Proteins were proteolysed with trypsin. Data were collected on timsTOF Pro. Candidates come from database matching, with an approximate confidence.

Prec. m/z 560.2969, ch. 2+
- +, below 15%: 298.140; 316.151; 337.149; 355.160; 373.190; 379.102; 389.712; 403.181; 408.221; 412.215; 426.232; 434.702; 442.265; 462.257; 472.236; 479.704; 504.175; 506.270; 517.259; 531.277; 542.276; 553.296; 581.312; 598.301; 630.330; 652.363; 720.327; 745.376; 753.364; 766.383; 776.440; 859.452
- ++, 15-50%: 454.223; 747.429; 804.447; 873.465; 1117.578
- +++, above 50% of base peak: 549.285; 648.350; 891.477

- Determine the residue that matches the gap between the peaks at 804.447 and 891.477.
  The spacing of 87.030 matches serine (S), whose residue mass is 87.032.

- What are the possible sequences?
  EVSGVVSSVEK
Confidence: almost certain

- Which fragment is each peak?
  b3-H2O (298.140), b3 (316.151), b4-H2O (355.160), internal SSVE (403.181), b5-H2O (454.223), y4 (462.257), b5 (472.236), y5-H2O (531.277), y5 (549.285), b6-H2O (553.296), y6 (648.350), b8 (745.376), y7 (747.429), y8 (804.447), y9-H2O (873.465), y9 (891.477)

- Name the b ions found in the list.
  b3, b5 and b8.

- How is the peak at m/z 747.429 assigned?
  m/z 747.429, ion y7, the last 7 residues (VVSSVEK), charge 1+.

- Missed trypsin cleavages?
  No.